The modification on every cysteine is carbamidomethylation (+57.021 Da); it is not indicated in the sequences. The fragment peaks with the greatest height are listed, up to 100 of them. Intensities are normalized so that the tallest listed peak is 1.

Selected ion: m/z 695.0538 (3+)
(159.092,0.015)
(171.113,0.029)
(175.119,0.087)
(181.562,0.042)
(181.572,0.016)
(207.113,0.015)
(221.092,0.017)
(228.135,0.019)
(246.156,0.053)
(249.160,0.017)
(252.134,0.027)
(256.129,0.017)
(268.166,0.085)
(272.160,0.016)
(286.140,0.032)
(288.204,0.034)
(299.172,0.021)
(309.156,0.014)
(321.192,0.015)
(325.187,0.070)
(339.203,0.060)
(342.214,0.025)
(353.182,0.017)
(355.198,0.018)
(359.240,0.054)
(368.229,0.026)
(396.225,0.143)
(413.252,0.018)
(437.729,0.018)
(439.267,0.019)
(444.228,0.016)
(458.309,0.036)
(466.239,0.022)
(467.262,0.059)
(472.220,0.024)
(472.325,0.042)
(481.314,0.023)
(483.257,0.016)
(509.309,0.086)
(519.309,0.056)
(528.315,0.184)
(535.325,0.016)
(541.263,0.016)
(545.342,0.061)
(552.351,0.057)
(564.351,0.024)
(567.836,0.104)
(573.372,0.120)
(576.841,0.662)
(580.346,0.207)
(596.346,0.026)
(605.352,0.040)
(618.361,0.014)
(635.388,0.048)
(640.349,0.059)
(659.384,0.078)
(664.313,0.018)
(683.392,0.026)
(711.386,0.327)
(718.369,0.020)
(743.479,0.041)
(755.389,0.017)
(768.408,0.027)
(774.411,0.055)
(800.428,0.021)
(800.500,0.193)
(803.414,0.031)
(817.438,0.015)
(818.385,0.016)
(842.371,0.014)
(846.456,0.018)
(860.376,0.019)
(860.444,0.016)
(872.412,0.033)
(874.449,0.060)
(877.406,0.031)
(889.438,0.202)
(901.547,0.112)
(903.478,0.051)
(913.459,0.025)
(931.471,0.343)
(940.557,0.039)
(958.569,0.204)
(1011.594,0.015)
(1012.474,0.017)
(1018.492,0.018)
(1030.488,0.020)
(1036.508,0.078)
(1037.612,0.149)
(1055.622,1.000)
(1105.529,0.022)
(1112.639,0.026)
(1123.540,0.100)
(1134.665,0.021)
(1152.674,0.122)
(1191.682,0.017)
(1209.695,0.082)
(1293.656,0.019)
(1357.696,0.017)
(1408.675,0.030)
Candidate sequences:
#1 APK[Acetyl]GALMYGPPGTGK[Acetyl]TLLAR: 85%
Modifications: acetylation on K3 and acetylation on K15
Monoisotopic mass: 2082.1296 Da
Error: +4.8 ppm
Cleavages seen: 17 of 19
Residues whose order the peaks leave open: A1-K3
Marked peaks: y1 = 175.12, YG internal = 221.09, K[Acetyl]G internal = 228.14, y2 = 246.16, GPP internal = 252.13, PGT internal = 256.13, PK[Acetyl] internal = 268.17, K[Acetyl]T internal = 272.16, K[Acetyl]GA internal = 299.17, GPPG internal = 309.16, b3-H2O = 321.19, PK[Acetyl]G internal = 325.19, b3 = 339.20, y3-NH3 = 342.21, PPGT internal = 353.18, y3 = 359.24, a4 = 368.23, b4 = 396.23, b8++ = 437.73, a5 = 439.27, b9++ = 466.24, b5 = 467.26, y4 = 472.33, PGTGK[Acetyl] internal = 483.26, PK[Acetyl]GAL internal = 509.31, y10-H2O++ = 519.31, y10++ = 528.32, a6 = 552.35, y11-H2O++ = 567.84, y5 = 573.37, y11++ = 576.84, b6 = 580.35, y12-H2O++ = 596.35, y12++ = 605.35, PK[Acetyl]GALM internal = 640.35, a7 = 683.39, b7 = 711.39, y6 = 743.48, y15-NH3++ = 800.43, y7 = 800.50, a8 = 846.46, b8 = 874.45, y8 = 901.55, a9 = 903.48, b9-H2O = 913.46, b9 = 931.47, y9-H2O = 940.56, y9 = 958.57, y10-H2O = 1037.61, y10 = 1055.62, y11-H2O = 1134.67, y11 = 1152.67, y12-H2O = 1191.68, y12 = 1209.70

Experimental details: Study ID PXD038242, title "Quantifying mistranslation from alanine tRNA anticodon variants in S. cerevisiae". Derived from Saccharomyces cerevisiae. Experimental condition: material: cells; medium: medium lacking leucine and uracil. The digestion used trypsin. Spectra were recorded on Orbitrap Eclipse using HCD fragmentation.